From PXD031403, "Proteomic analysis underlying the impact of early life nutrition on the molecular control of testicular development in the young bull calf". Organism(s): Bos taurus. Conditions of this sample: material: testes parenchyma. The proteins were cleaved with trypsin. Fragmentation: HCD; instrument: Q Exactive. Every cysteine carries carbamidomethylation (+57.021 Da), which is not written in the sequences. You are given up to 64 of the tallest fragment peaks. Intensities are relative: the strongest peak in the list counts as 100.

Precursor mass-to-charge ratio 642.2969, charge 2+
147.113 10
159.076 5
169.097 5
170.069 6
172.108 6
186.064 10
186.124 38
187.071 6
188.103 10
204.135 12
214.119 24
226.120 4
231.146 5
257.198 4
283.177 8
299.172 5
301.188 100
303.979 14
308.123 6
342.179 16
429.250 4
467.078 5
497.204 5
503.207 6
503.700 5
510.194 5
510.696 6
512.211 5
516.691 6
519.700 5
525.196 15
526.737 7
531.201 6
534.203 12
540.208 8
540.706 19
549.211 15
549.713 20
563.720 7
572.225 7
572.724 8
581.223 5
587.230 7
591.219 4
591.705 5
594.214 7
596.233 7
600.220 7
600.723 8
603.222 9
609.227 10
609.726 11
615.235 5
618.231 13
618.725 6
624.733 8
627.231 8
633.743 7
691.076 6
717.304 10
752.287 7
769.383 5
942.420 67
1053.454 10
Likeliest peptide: NVQPQGDEDPGK
Match confidence: firm, 99%
Modified residues: none
Monoisotopic mass: 1282.5790 Da
Matched intensity: 44%
Bonds covered: 6 of 11
Species: Bos taurus
Precursor neutral mass: 1282.579 Da
Order not shown by the fragments: N1-V2, P4-Q5, G6-D9
Peaks accounted for: [(147.113, "y(1)"), (186.124, "a(2)"), (204.135, "y(2)"), (214.119, "b(2)"), (226.120, "QP internal"), (283.177, "y(3)-H2O"), (301.188, "y(3)"), (342.179, "b(3)"), (526.737, "y(10)-H2O++"), (717.304, "y(7)"), (942.420, "y(9)"), (1053.454, "y(10)-NH3")]